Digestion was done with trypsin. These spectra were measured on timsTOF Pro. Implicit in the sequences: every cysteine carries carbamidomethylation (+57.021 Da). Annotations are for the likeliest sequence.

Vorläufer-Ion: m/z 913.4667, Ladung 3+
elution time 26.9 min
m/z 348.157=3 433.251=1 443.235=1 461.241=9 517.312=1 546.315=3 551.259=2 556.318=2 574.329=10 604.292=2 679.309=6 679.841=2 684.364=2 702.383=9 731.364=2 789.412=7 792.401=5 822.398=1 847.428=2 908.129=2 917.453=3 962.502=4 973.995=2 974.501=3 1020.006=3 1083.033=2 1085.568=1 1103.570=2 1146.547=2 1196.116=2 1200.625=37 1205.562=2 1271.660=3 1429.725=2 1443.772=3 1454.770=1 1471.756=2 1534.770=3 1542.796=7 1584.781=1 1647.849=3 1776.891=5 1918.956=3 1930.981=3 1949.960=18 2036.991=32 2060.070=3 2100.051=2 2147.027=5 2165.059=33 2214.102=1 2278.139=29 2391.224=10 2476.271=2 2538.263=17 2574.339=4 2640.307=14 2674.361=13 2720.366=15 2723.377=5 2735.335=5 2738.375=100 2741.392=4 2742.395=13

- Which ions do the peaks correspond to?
  * 2738.375 = precursor
* 2165.059 = y18
* 2036.991 = y17
* 2278.139 = y19
* 1949.960 = y16
* 2538.263 = y21
* 574.329 = b5
* 2391.224 = y20
* 461.241 = b4
* 702.383 = b6
* 789.412 = b7
* 679.309 = y5
* 1776.891 = b15
* 2147.027 = y18-H2O
* 792.401 = y6
* 962.502 = y8
* 974.501 = b17²⁺+i
* 1534.770 = b13
* 917.453 = b16²⁺
* 2060.070 = b18
* 1647.849 = b14
* 348.157 = b3
* 556.318 = b5-H2O
* 1083.033 = y18²⁺
* 551.259 = y4
* 1196.116 = y20²⁺
* 973.995 = b17²⁺
* 684.364 = b6-H2O
* 1085.568 = b19-H2O²⁺
* 443.235 = b4-H2O
* 433.251 = a4

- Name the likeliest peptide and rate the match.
  VTM[Oxidation]ILQSPSFREELEGLIQEQM[Oxidation]K
Chance of being right: 0.99
Lower-ranked matches: none found

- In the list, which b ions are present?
  b3, b4, b5, b6, b7, b13, b14, b15, b16, b17 and b18.

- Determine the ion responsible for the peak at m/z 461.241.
  The annotation at m/z 461.241 is b4, which stands for the first 4 residues (VTMI), charge 1+.

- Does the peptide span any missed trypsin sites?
  The enzyme failed to cut after R11, giving a count of 1.